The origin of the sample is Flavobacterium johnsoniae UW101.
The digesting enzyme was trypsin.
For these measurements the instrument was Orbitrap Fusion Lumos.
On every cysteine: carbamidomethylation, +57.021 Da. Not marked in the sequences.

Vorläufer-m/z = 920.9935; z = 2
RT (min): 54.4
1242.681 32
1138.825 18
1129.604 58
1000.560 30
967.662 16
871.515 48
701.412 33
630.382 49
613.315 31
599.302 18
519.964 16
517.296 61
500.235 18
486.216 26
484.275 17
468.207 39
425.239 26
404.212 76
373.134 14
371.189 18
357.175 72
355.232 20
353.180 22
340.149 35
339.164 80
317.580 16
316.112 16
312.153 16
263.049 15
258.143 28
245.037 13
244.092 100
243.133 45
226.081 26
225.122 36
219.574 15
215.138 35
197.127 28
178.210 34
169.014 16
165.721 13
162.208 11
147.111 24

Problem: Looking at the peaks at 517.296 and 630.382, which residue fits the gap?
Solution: The peaks are 113.086 apart, matching leucine or isoleucine (L/I) with residue mass 113.084.

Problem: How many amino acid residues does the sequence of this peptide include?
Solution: The peptide has 17 residues.

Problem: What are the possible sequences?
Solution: ELNELIEEGLALIGAEK (99%)

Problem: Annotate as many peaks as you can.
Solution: [(147.111, "y1"), (215.138, "a2"), (225.122, "b2-H2O"), (226.081, "NE-H2O internal"), (243.133, "b2"), (244.092, "NE internal"), (258.143, "y2-H2O"), (316.112, "EEG internal"), (339.164, "b3-H2O"), (340.149, "b3-NH3"), (355.232, "GLAL internal"), (357.175, "b3"), (371.189, "EGLA internal"), (404.212, "y4"), (468.207, "b4-H2O"), (486.216, "b4"), (517.296, "y5"), (599.302, "b5"), (630.382, "y6"), (701.412, "y7"), (871.515, "y9"), (1000.560, "y10"), (1129.604, "y11"), (1242.681, "y12")]

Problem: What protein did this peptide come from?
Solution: DNA mimic protein DMP19 C-terminal domain-containing protein (Fjoh_0850, A5FLN4), residues 76 to 92.